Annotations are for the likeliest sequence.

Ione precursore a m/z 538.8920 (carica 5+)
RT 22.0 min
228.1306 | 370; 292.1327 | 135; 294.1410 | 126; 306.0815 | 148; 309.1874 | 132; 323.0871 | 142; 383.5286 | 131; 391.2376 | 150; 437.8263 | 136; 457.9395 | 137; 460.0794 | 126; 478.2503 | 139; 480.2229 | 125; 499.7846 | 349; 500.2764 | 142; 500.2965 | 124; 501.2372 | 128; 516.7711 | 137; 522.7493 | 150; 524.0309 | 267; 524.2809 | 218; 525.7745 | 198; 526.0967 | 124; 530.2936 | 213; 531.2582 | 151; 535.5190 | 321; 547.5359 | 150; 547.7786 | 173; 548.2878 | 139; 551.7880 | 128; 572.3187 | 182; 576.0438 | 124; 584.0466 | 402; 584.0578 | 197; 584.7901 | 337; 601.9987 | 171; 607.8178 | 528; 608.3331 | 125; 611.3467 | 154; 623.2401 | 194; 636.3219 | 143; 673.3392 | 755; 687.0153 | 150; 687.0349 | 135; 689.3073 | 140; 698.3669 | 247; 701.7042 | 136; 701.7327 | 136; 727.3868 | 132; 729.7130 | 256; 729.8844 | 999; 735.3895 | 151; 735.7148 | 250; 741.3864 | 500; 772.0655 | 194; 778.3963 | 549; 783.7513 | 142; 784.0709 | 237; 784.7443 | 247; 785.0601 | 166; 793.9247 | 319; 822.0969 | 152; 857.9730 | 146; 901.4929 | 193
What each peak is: 228.1306 -> b(2) | 499.7846 -> y(8)(2+) | 572.3187 -> y(14)(3+) | 607.8178 -> y(10)(2+) | 673.3392 -> y(11)(2+) | 698.3669 -> y(17)(3+) | 729.8844 -> y(12)(2+) | 741.3864 -> y(18)(3+) | 784.0709 -> y(19)(3+) | 793.9247 -> y(13)(2+) | 857.9730 -> y(14)(2+) | 901.4929 -> y(15)(2+)
Sequence: LNLQEYQSKKLMSEHGVRVQRF (99%)
Matched intensity: 34%
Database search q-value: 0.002
Neutral mass: 2689.424 Da
Stretches of unproven order: L1-N2, Y6-Q7, S13-E14, H15-F22

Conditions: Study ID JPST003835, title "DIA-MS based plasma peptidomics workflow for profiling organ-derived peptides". The sample comes from Mus musculus. The sample: material: pancreas; extract: endogenous peptide extract. These are peptides measured without any protease digest. The instrument used was timsTOF HT.